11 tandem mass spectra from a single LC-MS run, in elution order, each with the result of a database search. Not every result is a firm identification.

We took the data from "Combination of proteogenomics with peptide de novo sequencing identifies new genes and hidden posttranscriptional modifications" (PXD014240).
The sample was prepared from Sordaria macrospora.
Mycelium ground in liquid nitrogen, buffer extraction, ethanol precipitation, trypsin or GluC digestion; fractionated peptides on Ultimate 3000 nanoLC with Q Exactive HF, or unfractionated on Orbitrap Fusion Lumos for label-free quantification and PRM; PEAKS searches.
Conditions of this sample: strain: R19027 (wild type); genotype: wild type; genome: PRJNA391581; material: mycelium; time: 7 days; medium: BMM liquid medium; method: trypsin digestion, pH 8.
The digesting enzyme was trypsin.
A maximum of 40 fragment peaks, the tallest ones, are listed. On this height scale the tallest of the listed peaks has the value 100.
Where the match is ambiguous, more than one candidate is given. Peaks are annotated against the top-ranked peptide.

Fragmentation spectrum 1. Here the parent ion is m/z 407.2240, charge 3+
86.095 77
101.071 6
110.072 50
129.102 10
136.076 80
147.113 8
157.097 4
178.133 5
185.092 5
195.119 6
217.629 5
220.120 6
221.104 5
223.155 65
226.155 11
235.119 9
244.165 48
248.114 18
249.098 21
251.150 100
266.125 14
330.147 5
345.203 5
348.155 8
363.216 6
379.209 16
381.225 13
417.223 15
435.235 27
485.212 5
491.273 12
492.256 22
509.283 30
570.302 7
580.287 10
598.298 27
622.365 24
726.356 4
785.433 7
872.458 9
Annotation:
m/z 147.113: y1 +K
m/z 244.165: y2 +P
m/z 381.225: y3 +H
m/z 509.283: y4 +Q
m/z 622.365: y5 +I
m/z 785.433: y6 +Y
m/z 872.458: y7 +S
m/z 251.150: b2 +HI
m/z 435.235: b4 +PS
m/z 598.298: b5 +Y
m/z 129.102: y1-18
m/z 226.155: y2-18
m/z 363.216: y3-18
m/z 491.273: y4-18
m/z 492.256: y4-17
m/z 417.223: b4-18
m/z 580.287: b5-18
m/z 223.155: a2
m/z 570.302: a5
m/z 157.097: int(PS-28)
m/z 185.092: int(PS)
m/z 235.119: int(HP)
m/z 266.125: int(QH)
m/z 330.147: int(PSY-18)
m/z 348.155: int(PSY)
m/z 379.209: int(IQH)
m/z 726.356: int(PSYIQH)
m/z 86.095: immonium L/I
m/z 101.071: immonium Q
m/z 110.072: immonium H
m/z 136.076: immonium Y
Peptide call: HIPSYIQHPK
Match confidence: 99%
Elemental formula: C57H86N16O14 | Precursor error: -0.6 ppm | Matched intensity: 91% | Organism: Sordaria macrospora | Stretches of unproven order: H1-I2

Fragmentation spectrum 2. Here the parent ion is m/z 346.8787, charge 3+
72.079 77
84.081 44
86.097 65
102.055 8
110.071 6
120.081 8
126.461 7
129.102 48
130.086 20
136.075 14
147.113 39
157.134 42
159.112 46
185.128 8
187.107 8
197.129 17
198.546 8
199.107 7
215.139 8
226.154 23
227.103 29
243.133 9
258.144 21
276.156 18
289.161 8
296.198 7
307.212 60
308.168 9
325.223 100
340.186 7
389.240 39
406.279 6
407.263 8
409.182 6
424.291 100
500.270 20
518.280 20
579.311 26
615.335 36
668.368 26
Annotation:
m/z 147.113: y1 +K
m/z 276.156: y2 +E
m/z 389.240: y3 +L
m/z 518.280: y4 +E
m/z 615.335: y5 +P
m/z 308.168: y5^2
m/z 226.154: b2 +KP
m/z 325.223: b3 +V
m/z 424.291: b4 +V
m/z 129.102: y1-18
m/z 130.086: y1-17
m/z 258.144: y2-18
m/z 500.270: y4-18
m/z 307.212: b3-18
m/z 406.279: b4-18
m/z 407.263: b4-17
m/z 197.129: int(PV)
m/z 199.107: int(PE-28)
m/z 215.139: int(EL-28)
m/z 227.103: int(PE)
m/z 243.133: int(EL)
m/z 296.198: int(PVV)
m/z 340.186: int(PEL)
m/z 72.079: immonium V
m/z 84.081: immonium K-17
m/z 86.097: immonium L/I
m/z 102.055: immonium E
Peptide call: KPVVPELEK
Match confidence: 99%
Elemental formula: C48H83N11O14 | Precursor error: +2.1 ppm | Matched intensity: 80% | Organism: Sordaria macrospora | Stretches of unproven order: K1-P2

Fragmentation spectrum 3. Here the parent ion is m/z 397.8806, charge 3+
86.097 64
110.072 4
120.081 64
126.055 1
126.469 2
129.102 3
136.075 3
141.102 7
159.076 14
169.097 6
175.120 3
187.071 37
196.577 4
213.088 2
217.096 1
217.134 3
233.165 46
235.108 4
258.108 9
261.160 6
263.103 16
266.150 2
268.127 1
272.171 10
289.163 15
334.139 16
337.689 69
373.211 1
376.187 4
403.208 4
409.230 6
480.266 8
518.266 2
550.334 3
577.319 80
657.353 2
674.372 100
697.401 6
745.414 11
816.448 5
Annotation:
m/z 175.120: y1 +R
m/z 272.171: y2 +P
m/z 409.230: y3 +H
m/z 480.266: y4 +A
m/z 577.319: y5 +P
m/z 289.163: y5^2
m/z 674.372: y6 +P
m/z 337.689: y6^2
m/z 745.414: y7 +A
m/z 373.211: y7^2
m/z 816.448: y8 +A
m/z 261.160: b2 +LF
m/z 376.187: b3 +D
m/z 518.266: b5 +AA
m/z 657.353: y6-17
m/z 233.165: a2
m/z 141.102: int(AP-28)
m/z 159.076: int(DA-28)
m/z 169.097: int(AP)
m/z 187.071: int(DA)
m/z 235.108: int(FD-28)
m/z 258.108: int(DAA)
m/z 263.103: int(FD)
m/z 266.150: int(APP)
m/z 334.139: int(FDA)
m/z 403.208: int(PPAH)
m/z 86.097: immonium L/I
m/z 110.072: immonium H
m/z 120.081: immonium F
Peptide call: LFDAAPPAHPR
Match confidence: 99%
Elemental formula: C55H82N16O14 | Precursor error: +0.3 ppm | Matched intensity: 95% | Organism: Sordaria macrospora | Stretches of unproven order: L1-F2

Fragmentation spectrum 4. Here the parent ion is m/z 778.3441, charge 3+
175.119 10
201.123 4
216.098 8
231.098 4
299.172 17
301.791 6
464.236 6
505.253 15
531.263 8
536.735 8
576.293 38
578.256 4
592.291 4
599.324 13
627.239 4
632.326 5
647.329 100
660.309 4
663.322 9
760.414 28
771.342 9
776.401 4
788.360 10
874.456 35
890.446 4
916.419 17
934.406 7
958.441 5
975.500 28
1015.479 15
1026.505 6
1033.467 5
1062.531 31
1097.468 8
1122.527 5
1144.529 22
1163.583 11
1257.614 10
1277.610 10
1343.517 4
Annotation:
m/z 175.119: y1 +R
m/z 505.253: y4 +AQM
m/z 576.293: y5 +A
m/z 647.329: y6 +A
m/z 760.414: y7 +I
m/z 874.456: y8 +N
m/z 975.500: y9 +T
m/z 1062.531: y10 +S
m/z 1163.583: y11 +T
m/z 464.236: b4-98
m/z 536.735: b9-98^2
m/z 627.239: b10-18^2
m/z 216.098: int(NT)
m/z 299.172: int(NIA)
Peptide call: T[+79.9663]RSHM[+15.9949]AFENTSTNIAAAQMR
Match confidence: 40%
Other contenders: TRS[+79.9663]HM[+15.9949]AFENTSTNIAAAQMR [35%]
The site of the modification is ambiguous.

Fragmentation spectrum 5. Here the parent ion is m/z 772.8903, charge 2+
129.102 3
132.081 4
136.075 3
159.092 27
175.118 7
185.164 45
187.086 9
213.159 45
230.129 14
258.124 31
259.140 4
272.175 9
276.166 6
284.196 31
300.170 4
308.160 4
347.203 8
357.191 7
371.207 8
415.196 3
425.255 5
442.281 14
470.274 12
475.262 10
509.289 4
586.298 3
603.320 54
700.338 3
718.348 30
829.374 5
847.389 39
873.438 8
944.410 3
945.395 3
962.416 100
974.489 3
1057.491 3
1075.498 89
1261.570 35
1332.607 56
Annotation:
m/z 175.118: y1 +R
m/z 276.166: y2 +T
m/z 347.203: y3 +A
m/z 475.262: y4 +Q
m/z 603.320: y5 +Q
m/z 718.348: y6 +N[+0.9840]
m/z 847.389: y7 +E
m/z 962.416: y8 +D
m/z 1075.498: y9 +L
m/z 1261.570: y10 +W
m/z 1332.607: y11 +A
m/z 213.159: b2 +IV
m/z 284.196: b3 +A
m/z 470.274: b4 +W
m/z 259.140: y2-17
m/z 586.298: y5-17
m/z 700.338: y6-18
m/z 829.374: y7-18
m/z 415.196: y7-18^2
m/z 944.410: y8-18
m/z 945.395: y8-17
m/z 1057.491: y9-18
m/z 185.164: a2
m/z 442.281: a4
m/z 230.129: int(AW-28)
m/z 258.124: int(AW)
m/z 272.175: int(WL-28)
m/z 300.170: int(WL)
m/z 357.191: int(VAW)
m/z 371.207: int(AWL)
m/z 159.092: immonium W
Peptide call: IVAWLDEN[+0.9840]QQATR
Match confidence: 99%
Elemental formula: C67H105N19O23 | Precursor error: +1.9 ppm | Matched intensity: 94% | Organism: Sordaria macrospora | Stretches of unproven order: I1-V2

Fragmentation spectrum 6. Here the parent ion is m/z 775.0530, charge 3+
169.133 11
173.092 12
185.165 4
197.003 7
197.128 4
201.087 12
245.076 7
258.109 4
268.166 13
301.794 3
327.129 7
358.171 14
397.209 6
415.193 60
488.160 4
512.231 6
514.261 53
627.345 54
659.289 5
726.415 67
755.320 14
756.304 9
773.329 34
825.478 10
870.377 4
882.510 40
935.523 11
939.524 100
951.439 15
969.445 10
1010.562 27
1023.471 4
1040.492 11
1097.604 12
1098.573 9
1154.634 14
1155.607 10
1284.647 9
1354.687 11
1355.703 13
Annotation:
m/z 358.171: y4
m/z 415.193: y5 +G
m/z 514.261: y6 +V
m/z 627.345: y7 +I
m/z 726.415: y8 +V
m/z 825.478: y9 +V
m/z 882.510: y10 +G
m/z 939.524: y11 +G
m/z 1010.562: y12 +A
m/z 1097.604: y13 +S
m/z 1154.634: y14 +G
m/z 1354.687: y16 +AE
m/z 173.092: b2 +AT
m/z 659.289: b6
m/z 773.329: b7 +N
m/z 870.377: b8 +P
m/z 969.445: b9 +V
m/z 1040.492: b10 +A
m/z 268.166: b3-18
m/z 512.231: b5-18
m/z 755.320: b7-18
m/z 756.304: b7-17
m/z 951.439: b9-18
m/z 1023.471: b10-17
m/z 169.133: int(PV-28)
m/z 197.128: int(PV)
m/z 201.087: int(AE)
m/z 245.076: int(DE)
m/z 258.109: int(AEG)
m/z 397.209: int(PVAE)
m/z 488.160: int(DEEN)
Peptide call: ATIDEENPVAEGSAGGVVIVGGN[-17.0265]GK
Match confidence: 70%

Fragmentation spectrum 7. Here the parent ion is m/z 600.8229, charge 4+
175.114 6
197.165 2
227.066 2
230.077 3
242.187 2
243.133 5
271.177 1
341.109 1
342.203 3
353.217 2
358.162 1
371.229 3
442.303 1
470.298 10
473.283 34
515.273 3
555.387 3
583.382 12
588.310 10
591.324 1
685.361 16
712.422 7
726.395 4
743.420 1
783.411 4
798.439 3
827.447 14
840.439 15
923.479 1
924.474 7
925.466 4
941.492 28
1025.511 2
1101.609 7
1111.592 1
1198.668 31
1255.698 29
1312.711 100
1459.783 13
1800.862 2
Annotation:
m/z 473.283: y4
m/z 588.310: y5 +N[+0.9840]
m/z 685.361: y6 +P
m/z 798.439: y7 +L
m/z 1101.609: y9 +FR
m/z 1198.668: y10 +P
m/z 1255.698: y11 +G
m/z 1312.711: y12 +G
m/z 1459.783: y13 +F
m/z 242.187: b2 +KL
m/z 371.229: b3 +E
m/z 470.298: b4 +V
m/z 583.382: b5 +L
m/z 712.422: b6 +E
m/z 827.447: b7 +D
m/z 941.492: b8 +N
m/z 271.177: y2-17
m/z 591.324: y10-17^2
m/z 1800.862: y16-17
m/z 353.217: b3-18
m/z 923.479: b8-18
m/z 924.474: b8-17
m/z 442.303: a4
m/z 555.387: a5
m/z 230.077: int(DN)
m/z 243.133: int(LE)
m/z 342.203: int(LEV)
m/z 358.162: int(LED)
m/z 726.395: int(PFRLPN[+0.9840])
Peptide call: KLEVLEDNFGGPFRLPN[+0.9840]GQIR
Match confidence: 99%
Elemental formula: C108H170N30O32 | Precursor error: +1.1 ppm | Matched intensity: 89% | Organism: Sordaria macrospora | Stretches of unproven order: K1-L2, F13-R14, G18-R21

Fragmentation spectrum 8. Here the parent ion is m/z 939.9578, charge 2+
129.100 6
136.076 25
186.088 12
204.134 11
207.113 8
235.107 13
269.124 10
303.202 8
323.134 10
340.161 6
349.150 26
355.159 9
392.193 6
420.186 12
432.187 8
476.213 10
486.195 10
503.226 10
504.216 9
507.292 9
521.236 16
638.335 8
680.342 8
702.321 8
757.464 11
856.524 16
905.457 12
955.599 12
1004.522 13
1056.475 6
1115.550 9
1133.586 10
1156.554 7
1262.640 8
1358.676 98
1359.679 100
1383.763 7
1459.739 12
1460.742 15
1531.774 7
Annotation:
m/z 204.134: y2 +GK
m/z 303.202: y3 +V
m/z 507.292: y5 +GF
m/z 638.335: y6 +M
m/z 905.457: y9 +N[-17.0265]GL
m/z 1004.522: y10 +V
m/z 1358.676: y13 +PEQ
m/z 235.107: b2 +YA
m/z 349.150: b3 +N
m/z 420.186: b4 +A
m/z 521.236: b5 +T
m/z 1115.550: y11-17
m/z 503.226: b5-18
m/z 207.113: a2
m/z 392.193: a4
m/z 186.088: int(AN)
m/z 355.159: int(PEQ)
m/z 136.076: immonium Y
m/z 1359.679: y13 13C
Peptide call: YANATPEQVN[-17.0265]GLMGFVGK
Match confidence: 70%

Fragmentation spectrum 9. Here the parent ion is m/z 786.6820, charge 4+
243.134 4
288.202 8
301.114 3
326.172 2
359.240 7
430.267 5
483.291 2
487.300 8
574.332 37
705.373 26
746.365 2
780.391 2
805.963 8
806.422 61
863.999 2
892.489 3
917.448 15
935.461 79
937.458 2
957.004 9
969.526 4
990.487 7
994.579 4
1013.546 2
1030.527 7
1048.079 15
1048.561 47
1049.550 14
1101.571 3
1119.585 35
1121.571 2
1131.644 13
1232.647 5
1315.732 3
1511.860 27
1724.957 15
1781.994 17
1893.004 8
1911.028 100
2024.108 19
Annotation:
m/z 288.202: y2 +LR
m/z 359.240: y3 +A
m/z 487.300: y4 +Q
m/z 574.332: y5 +S
m/z 705.373: y6 +M
m/z 806.422: y7 +T
m/z 935.461: y8 +E
m/z 1048.561: y9 +I
m/z 1119.585: y10 +A
m/z 1232.647: y11 +I
m/z 483.291: b5
m/z 994.579: b10
m/z 1131.644: b11 +H
m/z 1315.732: b13 +PS
m/z 1511.860: b15 +PV
m/z 805.963: b16^2 +V
m/z 1724.957: b17 +N
m/z 1781.994: b18 +G
m/z 1911.028: b19 +E
m/z 2024.108: b20 +I
m/z 1048.079: b21^2 +A
m/z 917.448: y8-18
m/z 1030.527: y9-18
m/z 1101.571: y10-18
m/z 1893.004: b19-18
m/z 243.134: int(EI)
m/z 301.114: int(NGE)
Peptide call: KPLGSPTSLLHPSPVVNGEIAIETMSQALR isolated at M+1
Match confidence: 99%
Elemental formula: C138H232N38O43S | Matched intensity: 92% | Organism: Sordaria macrospora | Stretches of unproven order: K1-S5, P6-L10, P12-S13, P14-V15, L29-R30

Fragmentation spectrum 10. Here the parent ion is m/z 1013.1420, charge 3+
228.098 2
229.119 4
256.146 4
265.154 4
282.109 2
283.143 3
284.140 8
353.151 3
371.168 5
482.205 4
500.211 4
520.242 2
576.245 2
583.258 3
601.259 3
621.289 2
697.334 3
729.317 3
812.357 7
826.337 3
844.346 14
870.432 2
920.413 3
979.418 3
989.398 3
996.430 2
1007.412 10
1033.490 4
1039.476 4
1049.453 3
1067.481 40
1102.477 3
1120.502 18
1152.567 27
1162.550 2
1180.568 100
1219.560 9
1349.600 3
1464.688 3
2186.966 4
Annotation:
m/z 265.154: y2 +VF
m/z 697.334: b5
m/z 812.357: b6 +D
m/z 1067.481: b9 +PSA
m/z 1180.568: b10 +I
m/z 2186.966: b19
m/z 621.289: y6-18
m/z 979.418: b8-17
m/z 1162.550: b10-18
m/z 283.143: a2
m/z 1152.567: a10
m/z 229.119: int(VE)
m/z 256.146: int(PW-28)
m/z 284.140: int(PW)
m/z 500.211: int(PWSE)
m/z 601.259: int(PWSET)
Peptide call: FYTERDPSAIPWSETGADYIVESTGVF
Match confidence: 90%
Elemental formula: C139H197N31O46 | Precursor error: +0.4 ppm | Matched intensity: 66% | Organism: Sordaria macrospora | Stretches of unproven order: F1-R5, P7-A9, P11-Y19, I20-G25, V26-F27

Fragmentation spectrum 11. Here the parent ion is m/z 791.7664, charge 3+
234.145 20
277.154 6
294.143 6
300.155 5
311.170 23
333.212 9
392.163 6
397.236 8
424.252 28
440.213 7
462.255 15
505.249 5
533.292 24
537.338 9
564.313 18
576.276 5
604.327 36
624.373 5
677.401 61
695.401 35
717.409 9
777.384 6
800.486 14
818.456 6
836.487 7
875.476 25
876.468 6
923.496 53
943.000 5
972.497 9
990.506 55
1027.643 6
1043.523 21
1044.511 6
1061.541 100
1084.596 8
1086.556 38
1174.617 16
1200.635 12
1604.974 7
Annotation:
m/z 234.145: y2 +SK
m/z 333.212: y3 +V
m/z 462.255: y4 +E
m/z 533.292: y5 +A
m/z 604.327: y6 +A
m/z 717.409: y7 +L
m/z 818.456: y8 +T
m/z 875.476: y9 +G
m/z 990.506: y10 +N[+0.9840]
m/z 1061.541: y11 +A
m/z 1174.617: y12 +I
m/z 311.170: b3 +NPV
m/z 424.252: b4 +I
m/z 537.338: b5 +I
m/z 624.373: b6 +S
m/z 695.401: b7 +A
m/z 923.496: b9 +PM
m/z 1086.556: b10 +Y
m/z 972.497: y10-18
m/z 1043.523: y11-18
m/z 1044.511: y11-17
m/z 294.143: b3-17
m/z 677.401: b7-18
m/z 277.154: int(YL)
m/z 300.155: int(IAN[+0.9840])
m/z 392.163: int(PMY)
Peptide call: NPVIISAPMYLIAN[+0.9840]GTLAAEVSK
Match confidence: 99%
Elemental formula: C107H177N25O33S | Precursor error: +4.7 ppm | Matched intensity: 85% | Organism: Sordaria macrospora | Stretches of unproven order: N1-V3, P8-M9, S22-K23